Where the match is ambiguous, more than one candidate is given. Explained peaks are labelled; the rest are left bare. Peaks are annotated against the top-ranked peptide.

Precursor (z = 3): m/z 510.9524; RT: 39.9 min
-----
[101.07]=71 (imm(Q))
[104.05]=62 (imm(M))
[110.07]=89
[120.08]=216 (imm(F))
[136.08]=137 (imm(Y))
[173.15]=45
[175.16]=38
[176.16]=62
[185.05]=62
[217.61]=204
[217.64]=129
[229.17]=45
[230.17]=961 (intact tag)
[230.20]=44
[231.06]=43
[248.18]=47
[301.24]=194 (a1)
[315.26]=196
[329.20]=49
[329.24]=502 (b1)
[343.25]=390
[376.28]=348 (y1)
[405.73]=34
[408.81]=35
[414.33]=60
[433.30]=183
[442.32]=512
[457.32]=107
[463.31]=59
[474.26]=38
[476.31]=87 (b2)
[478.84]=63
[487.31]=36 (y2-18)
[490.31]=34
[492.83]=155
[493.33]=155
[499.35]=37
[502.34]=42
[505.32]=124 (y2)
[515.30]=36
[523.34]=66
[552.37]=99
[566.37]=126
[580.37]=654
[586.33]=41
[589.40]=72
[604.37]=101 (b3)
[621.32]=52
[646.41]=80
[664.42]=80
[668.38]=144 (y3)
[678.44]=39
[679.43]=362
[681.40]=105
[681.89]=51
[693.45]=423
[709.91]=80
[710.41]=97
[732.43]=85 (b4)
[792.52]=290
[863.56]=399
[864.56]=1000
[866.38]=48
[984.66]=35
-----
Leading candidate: (+229.16)-VFQQMYEK(+229.16) (near certain, 99%)
Modifications: a TMT 6/10/11-plex tag on the N-terminus and a TMT 6/10/11-plex tag on K8
Elemental formula: C65[13C]8H113N13[15N]2O18S
Explained intensity: 30%
Cleavages seen: 7 of 7
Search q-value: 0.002
Neutral mass: 1529.835 Da
Order not shown by the fragments: none

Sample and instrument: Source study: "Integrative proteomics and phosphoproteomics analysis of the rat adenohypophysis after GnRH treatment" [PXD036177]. Derived from Rattus norvegicus. Recorded for this sample: material: adenohypophysis; multiplexed conditions: negative control and GnRH (gonadorelin) treated. The proteins had been digested by trypsin. Fragmentation: HCD; instrument: Q Exactive HF.